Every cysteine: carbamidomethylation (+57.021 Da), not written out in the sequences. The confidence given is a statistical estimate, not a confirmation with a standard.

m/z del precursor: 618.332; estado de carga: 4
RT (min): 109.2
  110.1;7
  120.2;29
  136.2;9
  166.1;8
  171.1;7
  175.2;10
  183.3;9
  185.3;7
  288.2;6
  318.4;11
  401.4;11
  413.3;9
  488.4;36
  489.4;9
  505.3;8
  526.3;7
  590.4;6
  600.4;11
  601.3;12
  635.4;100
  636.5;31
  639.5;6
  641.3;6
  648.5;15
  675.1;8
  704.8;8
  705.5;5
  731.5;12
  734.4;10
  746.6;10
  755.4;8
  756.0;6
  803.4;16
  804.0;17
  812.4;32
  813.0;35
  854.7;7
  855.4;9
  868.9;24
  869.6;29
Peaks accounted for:
110.1 imm(H)
120.2 imm(F)
175.2 y1
288.2 y2
318.4 y5^2+
401.4 y3
413.3 b3
488.4 y4
489.4 y4 isotope
526.3 b4
635.4 y5
636.5 y5 isotope
639.5 b11-H2O^2+
641.3 b5
648.5 b11^2+
704.8 b12^2+
734.4 y6
746.6 b13-H2O^2+
755.4 b13^2+
803.4 b14-H2O^2+
812.4 b14^2+
868.9 b15^2+
Interpretation: FQHLDLESSTHITNLVFSILR
Probability: 0.99
Modified residues: none
Elemental formula: C112H176N30O33
Theoretical neutral mass: 2469.3016 Da
Share of listed intensity explained: 66%
Bond coverage: 13 of 20
Order not fixed by the main ion series: F1-H3, L6-H11

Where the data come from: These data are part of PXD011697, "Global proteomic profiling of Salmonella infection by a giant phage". Recorded for this sample: organism: Salmonella enterica serovar Typhimurium; material: cells; medium: M9CA medium with glucose. The peptides result from digestion with trypsin. Instrument: Orbitrap Fusion Lumos. Fragment tolerance: 0.5 m/z.